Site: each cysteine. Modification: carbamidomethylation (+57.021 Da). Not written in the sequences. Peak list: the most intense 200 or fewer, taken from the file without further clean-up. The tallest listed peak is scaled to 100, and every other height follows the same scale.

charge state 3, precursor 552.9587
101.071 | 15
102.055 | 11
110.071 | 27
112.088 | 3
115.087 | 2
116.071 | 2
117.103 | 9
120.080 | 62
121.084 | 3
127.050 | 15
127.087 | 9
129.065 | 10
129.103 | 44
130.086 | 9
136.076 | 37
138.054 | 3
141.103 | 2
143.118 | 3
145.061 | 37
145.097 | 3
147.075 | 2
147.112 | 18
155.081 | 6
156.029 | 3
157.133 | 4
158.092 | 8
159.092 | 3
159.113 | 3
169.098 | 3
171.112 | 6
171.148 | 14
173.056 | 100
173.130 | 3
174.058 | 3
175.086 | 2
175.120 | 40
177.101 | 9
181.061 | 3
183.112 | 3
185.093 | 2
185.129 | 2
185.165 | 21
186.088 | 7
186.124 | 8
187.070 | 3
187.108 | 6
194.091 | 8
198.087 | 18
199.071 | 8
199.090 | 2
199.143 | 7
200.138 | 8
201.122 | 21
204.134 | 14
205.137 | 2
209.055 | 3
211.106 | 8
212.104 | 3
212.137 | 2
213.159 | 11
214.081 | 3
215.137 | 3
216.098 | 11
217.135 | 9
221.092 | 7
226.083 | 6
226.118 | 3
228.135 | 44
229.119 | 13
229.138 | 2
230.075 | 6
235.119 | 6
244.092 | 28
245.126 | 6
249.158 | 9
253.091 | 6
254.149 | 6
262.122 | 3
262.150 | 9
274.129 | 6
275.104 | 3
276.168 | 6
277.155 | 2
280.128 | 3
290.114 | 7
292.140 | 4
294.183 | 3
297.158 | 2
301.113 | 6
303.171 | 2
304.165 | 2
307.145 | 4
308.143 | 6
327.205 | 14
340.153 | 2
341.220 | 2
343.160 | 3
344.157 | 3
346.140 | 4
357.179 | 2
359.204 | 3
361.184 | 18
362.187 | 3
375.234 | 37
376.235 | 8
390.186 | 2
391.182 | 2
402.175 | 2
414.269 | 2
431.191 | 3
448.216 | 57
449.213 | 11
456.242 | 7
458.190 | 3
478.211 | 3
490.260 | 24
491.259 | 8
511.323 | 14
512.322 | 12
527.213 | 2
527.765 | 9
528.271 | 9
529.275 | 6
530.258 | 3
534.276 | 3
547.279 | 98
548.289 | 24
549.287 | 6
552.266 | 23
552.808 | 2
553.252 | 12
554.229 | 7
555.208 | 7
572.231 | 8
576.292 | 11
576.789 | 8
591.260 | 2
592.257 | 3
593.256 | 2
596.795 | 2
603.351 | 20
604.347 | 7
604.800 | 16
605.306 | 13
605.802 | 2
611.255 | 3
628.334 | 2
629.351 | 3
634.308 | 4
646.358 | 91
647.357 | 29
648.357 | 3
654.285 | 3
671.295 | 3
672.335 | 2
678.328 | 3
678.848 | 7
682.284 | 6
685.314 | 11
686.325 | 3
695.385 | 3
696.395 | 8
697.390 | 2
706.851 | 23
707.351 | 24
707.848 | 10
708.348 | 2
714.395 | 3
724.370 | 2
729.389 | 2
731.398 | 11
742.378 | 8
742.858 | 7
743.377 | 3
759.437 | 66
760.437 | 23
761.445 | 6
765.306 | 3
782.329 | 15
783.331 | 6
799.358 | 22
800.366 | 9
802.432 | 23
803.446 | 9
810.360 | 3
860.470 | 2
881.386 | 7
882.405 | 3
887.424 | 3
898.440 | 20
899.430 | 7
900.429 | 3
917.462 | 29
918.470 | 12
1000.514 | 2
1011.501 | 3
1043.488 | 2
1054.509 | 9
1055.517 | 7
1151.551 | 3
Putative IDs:
- VQVENDNVLVVSGER, probability 0.99
Mods: none
Formula: C69H117N21O26
Theoretical neutral mass: 1655.8479 Da
Mass error: +3.9 ppm
Intensity explained: 35%
Bond coverage: 12 of 14
Precursor neutral mass: 1655.854 Da
Assigned peaks:
ion	m/z
y1	175.120
y2	304.165
y3	361.184
y4	448.216
y5	547.279
y6	646.358
y7	759.437
b2	228.135
b3	327.205
b4	456.242
b6	685.314
b7	799.358
b8	898.440
b9	1011.501
y1-NH3	158.092
y3-NH3	344.157
y4-NH3	431.191
y4-NH3++	216.098
y5-NH3	530.258
y6-H2O	628.334
y13-NH3++	706.851
b2-NH3	211.106
b7-NH3	782.329
a2	200.138
internal VEN	343.160
internal QVE	357.179
internal VEND	458.190
Imm-Q	101.071
Imm-E	102.055
Imm-R-NH3	112.088
b2 iso1	229.138
y3 iso1	362.187
y6 iso1	647.357
y6 iso2	648.357
y13-NH3++ iso1	707.351
y13-NH3++ iso2	707.848
y13-NH3++ iso3	708.348
y7 iso1	760.437
y7 iso2	761.445
b7-NH3 iso1	783.331
b7 iso1	800.366
Another precursor seems to contribute: DGAGFGPHDAQLDLSR/3 at m/z 552.60, with b2 173.056, b3 244.092, y2 262.150, b4 301.113, y3 375.234, y4 490.260, y5 603.351

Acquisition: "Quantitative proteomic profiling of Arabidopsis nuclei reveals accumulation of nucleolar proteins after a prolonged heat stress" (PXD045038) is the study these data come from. Species: Arabidopsis thaliana. Percoll-gradient nuclei isolation from seedlings; nuclear proteins stacked in SDS-PAGE gel, in-gel trypsin digestion; nanoAcquity nanoLC coupled to Q Exactive Plus, data-dependent acquisition, label-free XIC quantification (Proline). The sample: strain: Col-0; material: seedling nuclei; time: 15-day-old seedlings; medium: MS medium with 1% sucrose; extract: nuclear protein extract. Digested with trypsin. Spectra from Q Exactive Plus.